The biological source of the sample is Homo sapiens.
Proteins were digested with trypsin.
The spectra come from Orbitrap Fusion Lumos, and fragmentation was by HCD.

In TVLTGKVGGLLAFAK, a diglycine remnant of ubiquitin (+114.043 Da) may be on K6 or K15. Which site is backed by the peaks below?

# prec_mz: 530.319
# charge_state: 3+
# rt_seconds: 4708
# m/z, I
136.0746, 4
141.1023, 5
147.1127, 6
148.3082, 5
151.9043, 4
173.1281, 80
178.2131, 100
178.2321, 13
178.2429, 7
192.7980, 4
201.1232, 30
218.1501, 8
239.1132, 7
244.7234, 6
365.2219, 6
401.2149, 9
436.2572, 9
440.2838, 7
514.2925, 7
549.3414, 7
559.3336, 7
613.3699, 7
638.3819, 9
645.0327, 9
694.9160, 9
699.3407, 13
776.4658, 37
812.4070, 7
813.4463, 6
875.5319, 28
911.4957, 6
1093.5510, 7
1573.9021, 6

Agreement with y2 at 218.1501, y4 at 436.2572 and y9 at 875.5319 is found for K6 but not for K15. K6 bears the modification, and the peptide is TVLTGK[GG]VGGLLAFAK.

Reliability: 99%
Ion assignments: y1 = 147.1127, a2 = 173.1281, b2 = 201.1232, y2 = 218.1501, y3 = 365.2219, internal TGK[GG] = 401.2149, y4 = 436.2572, y5 = 549.3414, y10^2+ = 559.3336, y12^2+ = 638.3819, y13^2+ = 694.9160, y8 = 776.4658, y9 = 875.5319